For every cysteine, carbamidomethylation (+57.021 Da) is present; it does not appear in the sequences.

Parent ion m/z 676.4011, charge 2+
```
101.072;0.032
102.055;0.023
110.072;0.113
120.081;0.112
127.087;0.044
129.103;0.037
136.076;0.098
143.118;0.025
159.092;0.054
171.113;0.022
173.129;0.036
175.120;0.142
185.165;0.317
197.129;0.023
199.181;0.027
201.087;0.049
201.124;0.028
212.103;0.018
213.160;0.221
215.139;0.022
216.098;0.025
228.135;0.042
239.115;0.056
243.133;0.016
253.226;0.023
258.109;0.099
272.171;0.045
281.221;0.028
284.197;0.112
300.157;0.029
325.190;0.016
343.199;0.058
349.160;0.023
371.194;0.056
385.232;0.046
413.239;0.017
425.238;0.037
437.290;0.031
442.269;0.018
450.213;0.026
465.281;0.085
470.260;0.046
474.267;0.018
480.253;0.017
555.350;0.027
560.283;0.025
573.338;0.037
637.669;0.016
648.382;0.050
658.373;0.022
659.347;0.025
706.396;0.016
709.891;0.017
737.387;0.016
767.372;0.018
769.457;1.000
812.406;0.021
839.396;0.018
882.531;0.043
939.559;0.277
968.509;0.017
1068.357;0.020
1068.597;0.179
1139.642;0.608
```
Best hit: LVAEGLPVVAIDR, 0.99
Elemental formula: C61H106N16O18 | Precursor error: +0.4 ppm | Bonds covered: 8 of 12 | Observed mass: 1350.788 Da | Order not fixed by the main ion series: L1-V2, P7-V8, A10-D12
Assignments: E immonium (102.055), VA-CO internal (143.118), VA internal (171.113), y1 (175.120), a2 (185.165), PV internal (197.129), AE internal (201.087), b2 (213.160), AEG internal (258.109), b3 (284.197), VAE internal (300.157), AEGL internal (371.194), y7++ (385.232), b4 (413.239), a5 (442.269), b5 (470.260), y4 (474.267), y5 (573.338), y7 (769.457), y9 (939.559), y10 (1068.597), y11 (1139.642)

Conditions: Sampled organism(s): Pseudomonas aeruginosa BWHPSA046. Sample conditions: strain: PAO1; material: total cell lysate; extract: streptavidin enrichment of desthiobiotin-clicked proteins. Cleavage enzyme: trypsin. The mass spectrometer used for acquisition was Q Exactive Plus. These are deconvoluted peaks, so an ion of higher charge, the precursor included, can appear at its 1+ m/z.